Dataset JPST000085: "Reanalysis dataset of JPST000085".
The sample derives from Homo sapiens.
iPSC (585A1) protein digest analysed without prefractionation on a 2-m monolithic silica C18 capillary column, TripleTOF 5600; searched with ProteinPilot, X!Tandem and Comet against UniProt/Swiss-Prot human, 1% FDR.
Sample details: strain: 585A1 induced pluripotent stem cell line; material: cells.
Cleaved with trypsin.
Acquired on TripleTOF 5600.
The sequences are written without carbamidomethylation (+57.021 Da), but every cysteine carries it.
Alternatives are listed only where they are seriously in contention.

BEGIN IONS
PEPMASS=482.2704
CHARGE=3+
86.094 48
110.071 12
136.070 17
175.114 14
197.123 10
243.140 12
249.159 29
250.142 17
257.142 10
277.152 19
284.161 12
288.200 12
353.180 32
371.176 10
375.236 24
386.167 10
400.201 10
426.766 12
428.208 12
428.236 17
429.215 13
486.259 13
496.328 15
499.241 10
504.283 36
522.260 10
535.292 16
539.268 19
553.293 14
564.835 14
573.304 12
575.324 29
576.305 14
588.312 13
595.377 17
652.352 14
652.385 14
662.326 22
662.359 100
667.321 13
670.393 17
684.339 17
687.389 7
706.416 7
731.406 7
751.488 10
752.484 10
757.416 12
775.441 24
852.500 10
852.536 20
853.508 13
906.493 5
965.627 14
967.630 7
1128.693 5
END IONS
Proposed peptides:
1. ELQLSVLSAESLR, 99%
Modified residues: none
Calculated monoisotopic mass: 1443.7933 Da
Error: -2.7 ppm
Share of listed intensity explained: 43%
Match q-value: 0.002
Source protein: Phosphatidylinositol 4-phosphate 3-kinase C2 domain-containing subunit alpha (PIK3C2A, O00443)
Position in protein: 1641-1653
Protein's organism: Homo sapiens
Observed mass: 1443.789 Da
Peaks accounted for: {"L/I immonium": 86.094, "b2": 243.140, "y2": 288.200, "b3-H2O": 353.180, "y3": 375.236, "y4-H2O": 486.259, "y4": 504.283, "b5-H2O": 553.293, "y5": 575.324, "b6-H2O": 652.385, "y6": 662.359, "b6": 670.393, "y7-H2O": 757.416, "y7": 775.441, "b8-H2O": 852.500}